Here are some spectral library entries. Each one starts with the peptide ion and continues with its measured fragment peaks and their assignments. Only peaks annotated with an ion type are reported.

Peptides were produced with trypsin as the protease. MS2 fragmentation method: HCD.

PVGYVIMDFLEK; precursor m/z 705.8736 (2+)
120.081 : 47 (imm(F));
129.103 : 26 (y1-H2O);
130.087 : 10 (y1-NH3);
136.076 : 29 (imm(Y));
147.113 : 19 (y1);
169.134 : 100 (a2);
185.166 : 7 (internal VI-CO);
197.129 : 32 (b2);
213.162 : 6 (internal VI);
233.166 : 9 (internal FL-CO);
254.151 : 27 (b3);
258.146 : 8 (y2-H2O);
261.160 : 12 (internal FL);
276.158 : 8 (y2);
320.162 : 14 (internal VGY);
360.159 : 9 (internal IMD);
389.221 : 20 (a4);
417.215 : 15 (b4);
507.226 : 5 (internal IMDF);
516.288 : 6 (b5);
536.311 : 14 (y4);
651.335 : 11 (y5);
782.376 : 14 (y6);
895.465 : 19 (y7);
994.531 : 14 (y8);
1214.620 : 26 (y10);
1313.683 : 7 (y11)
Reliability: near certain